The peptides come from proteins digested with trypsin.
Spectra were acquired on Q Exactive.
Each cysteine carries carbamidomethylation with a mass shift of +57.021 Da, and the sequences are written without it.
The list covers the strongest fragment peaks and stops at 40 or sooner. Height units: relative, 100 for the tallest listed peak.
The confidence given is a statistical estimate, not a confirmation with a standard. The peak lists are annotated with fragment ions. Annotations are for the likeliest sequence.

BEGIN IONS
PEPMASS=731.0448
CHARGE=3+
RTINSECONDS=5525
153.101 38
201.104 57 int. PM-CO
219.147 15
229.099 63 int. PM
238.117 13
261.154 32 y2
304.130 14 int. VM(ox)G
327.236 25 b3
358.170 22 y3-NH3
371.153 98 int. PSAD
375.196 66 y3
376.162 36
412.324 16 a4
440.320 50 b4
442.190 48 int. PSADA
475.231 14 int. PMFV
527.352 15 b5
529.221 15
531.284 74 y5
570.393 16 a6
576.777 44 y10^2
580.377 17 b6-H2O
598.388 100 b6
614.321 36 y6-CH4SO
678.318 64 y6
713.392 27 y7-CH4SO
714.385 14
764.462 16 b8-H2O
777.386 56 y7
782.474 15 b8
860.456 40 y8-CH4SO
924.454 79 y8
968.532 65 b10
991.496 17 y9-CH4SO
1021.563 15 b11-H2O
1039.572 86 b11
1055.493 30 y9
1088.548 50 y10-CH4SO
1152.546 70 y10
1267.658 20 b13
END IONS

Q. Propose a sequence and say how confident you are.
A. KVVISAPSADAPMFVM(ox)GVNNK
Reliability: 0.99

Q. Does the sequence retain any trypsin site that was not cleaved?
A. 1; cleavage was missed after K1.

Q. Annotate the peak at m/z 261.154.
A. mz=261.154; ion=y2; description=the last 2 residues (NK), charge 1+

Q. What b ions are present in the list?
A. b3, b4, b5, b6, b8, b10, b11 and b13.